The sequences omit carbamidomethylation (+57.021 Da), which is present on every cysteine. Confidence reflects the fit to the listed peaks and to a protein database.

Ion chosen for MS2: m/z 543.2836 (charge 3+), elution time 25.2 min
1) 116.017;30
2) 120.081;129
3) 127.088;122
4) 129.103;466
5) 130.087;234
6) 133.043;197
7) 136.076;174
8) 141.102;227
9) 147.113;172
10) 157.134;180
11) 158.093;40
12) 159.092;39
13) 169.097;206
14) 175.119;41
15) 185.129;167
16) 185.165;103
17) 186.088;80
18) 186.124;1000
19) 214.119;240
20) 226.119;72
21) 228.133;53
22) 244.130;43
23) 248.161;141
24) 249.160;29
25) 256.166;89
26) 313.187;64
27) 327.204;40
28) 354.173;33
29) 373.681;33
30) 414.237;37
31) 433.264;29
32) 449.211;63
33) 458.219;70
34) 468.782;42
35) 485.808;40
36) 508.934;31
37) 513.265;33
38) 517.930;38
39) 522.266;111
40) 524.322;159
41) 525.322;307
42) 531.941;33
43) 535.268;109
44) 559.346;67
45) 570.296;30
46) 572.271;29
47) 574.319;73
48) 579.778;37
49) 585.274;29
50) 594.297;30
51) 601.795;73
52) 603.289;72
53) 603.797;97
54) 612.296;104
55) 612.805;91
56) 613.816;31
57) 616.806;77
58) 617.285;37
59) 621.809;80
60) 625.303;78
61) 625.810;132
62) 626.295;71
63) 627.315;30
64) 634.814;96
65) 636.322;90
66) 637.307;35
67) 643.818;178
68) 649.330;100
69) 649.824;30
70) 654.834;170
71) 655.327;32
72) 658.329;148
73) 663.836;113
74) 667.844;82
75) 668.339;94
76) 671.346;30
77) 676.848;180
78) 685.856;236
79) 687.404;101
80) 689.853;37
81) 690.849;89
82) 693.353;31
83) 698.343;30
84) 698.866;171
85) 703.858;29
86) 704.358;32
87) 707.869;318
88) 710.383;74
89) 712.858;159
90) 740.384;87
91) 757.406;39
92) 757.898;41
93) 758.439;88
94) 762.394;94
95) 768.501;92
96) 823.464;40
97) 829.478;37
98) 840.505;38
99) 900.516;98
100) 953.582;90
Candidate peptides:
#1 NVVLDKSFGAPTITK plus a calcium ion in place of two protons (+37.947 Da), site not determined: 90%
Neutral mass: 1626.829 Da
Interpreted peaks: y1 = 147.113 | y2 = 248.161 | y5 = 559.346 | y7 = 687.404 | y11++ = 601.795 | y12++ = 658.329 | y13++ = 707.869 | y14++ = 757.406 | b2 = 214.119 | b3 = 313.187 | b6++ = 354.173 | b13++ = 690.849 | y1-H2O = 129.103 | y1-NH3 = 130.087 | y12-H2O++ = 649.330 | y12-NH3++ = 649.824 | y13-H2O++ = 698.866 | b12-H2O++ = 625.303 | a2 = 186.124 | GAP internal = 226.119 | imm F = 120.081

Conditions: Peptides were produced with trypsin as the protease. Precursors were fragmented using HCD; instrument: Q Exactive.